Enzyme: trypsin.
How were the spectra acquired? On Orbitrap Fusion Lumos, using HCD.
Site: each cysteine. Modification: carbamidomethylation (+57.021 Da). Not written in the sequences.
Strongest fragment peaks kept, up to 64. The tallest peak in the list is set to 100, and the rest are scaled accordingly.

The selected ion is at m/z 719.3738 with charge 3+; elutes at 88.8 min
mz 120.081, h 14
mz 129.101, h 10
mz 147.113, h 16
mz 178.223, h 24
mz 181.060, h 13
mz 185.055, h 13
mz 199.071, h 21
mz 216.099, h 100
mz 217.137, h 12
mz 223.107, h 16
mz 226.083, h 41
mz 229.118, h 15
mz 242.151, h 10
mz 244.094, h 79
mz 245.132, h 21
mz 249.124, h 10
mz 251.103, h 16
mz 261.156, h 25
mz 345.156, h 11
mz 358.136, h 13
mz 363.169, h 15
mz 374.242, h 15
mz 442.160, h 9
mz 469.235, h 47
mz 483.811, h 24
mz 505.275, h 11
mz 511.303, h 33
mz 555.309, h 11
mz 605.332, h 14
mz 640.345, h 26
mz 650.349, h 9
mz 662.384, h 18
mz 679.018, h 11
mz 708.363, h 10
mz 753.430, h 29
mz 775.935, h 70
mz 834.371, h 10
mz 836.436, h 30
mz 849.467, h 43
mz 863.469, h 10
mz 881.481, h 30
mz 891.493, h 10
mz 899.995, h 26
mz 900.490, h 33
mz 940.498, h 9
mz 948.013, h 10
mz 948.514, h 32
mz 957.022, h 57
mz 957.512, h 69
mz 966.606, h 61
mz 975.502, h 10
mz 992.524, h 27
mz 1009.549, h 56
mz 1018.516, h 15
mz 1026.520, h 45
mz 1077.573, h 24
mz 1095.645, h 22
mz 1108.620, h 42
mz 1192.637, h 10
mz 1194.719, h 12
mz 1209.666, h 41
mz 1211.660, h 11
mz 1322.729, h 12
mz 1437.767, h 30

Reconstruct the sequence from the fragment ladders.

The precursor at m/z 719.3738 with charge 3+ has a neutral mass of 2155.100 Da.

y series (read from the C-terminus; start 19.018, water plus a proton):
y1 147.113: +128.095 = K
y2 261.156: +114.043 = N
y3 374.242: +113.086 = L/I
y4 511.303: +137.061 = H
y5 640.345: +129.042 = E
y6 753.430: +113.085 = L/I
y7 881.481: +128.051 = Q
y8 1009.549: +128.068 = Q
y9 1108.620: +99.071 = V
y10 1209.666: +101.046 = T
y12 1437.767: +228.101 = possibly D + L/I, or E + V, or M + P, or N + N
Step from the last y ion to MH+: 718.34 = an open gap

b series, N-terminal residue first, counted from a proton (1.007):
b2 244.094: +243.087 = possibly D + Q, or E + N, or G + W
b3 358.136: +114.042 = N
b 834.371: +476.235 = an open gap

b 358.136 plus y 1437.767 differs from the neutral mass plus two protons by 361.21 = an open gap
b 834.371 plus y 1437.767 differs from the neutral mass plus two protons by 115.02 = D
b 834.371 plus y 1209.666 differs from the neutral mass plus two protons by 113.08 = L/I

What the steps support is [gap 243.087]N[gap 361.21]DLTVQQLEHLNK; they leave the rest open. Leu and Ile weigh the same, so both are written L.

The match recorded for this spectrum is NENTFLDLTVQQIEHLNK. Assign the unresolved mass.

243.087: NE, 243.086 by calculation
361.21: TFL, 361.200 by calculation
Its calculated mass is 2155.091 Da, and the precursor gives 2155.100.

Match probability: 99%
Ion assignments: y1 = 147.11; y2 = 261.16; y3 = 374.24; y4 = 511.30; y5 = 640.35; y6 = 753.43; y7 = 881.48; y8 = 1009.55; y8^2+ = 505.28; y9 = 1108.62; y10 = 1209.67; y10^2+ = 605.33; y11 = 1322.73; y12 = 1437.77; y13^2+ = 775.94; y14^2+ = 849.47; y15^2+ = 900.00; y16^2+ = 957.02; b2 = 244.09; b3 = 358.14; b7 = 834.37; y1-18 = 129.10; y7-18 = 863.47; y8-17 = 992.52; y10-17 = 1192.64; y15-17^2+ = 891.49; y16-18^2+ = 948.01; y16-17^2+ = 948.51; b2-18 = 226.08; b4-17 = 442.16; a2 = 216.10; LD internal = 229.12; QI internal = 242.15; TF internal = 249.12; NTF-18 internal = 345.16; NTF internal = 363.17; F immonium = 120.08; y15^2+ isotope = 900.49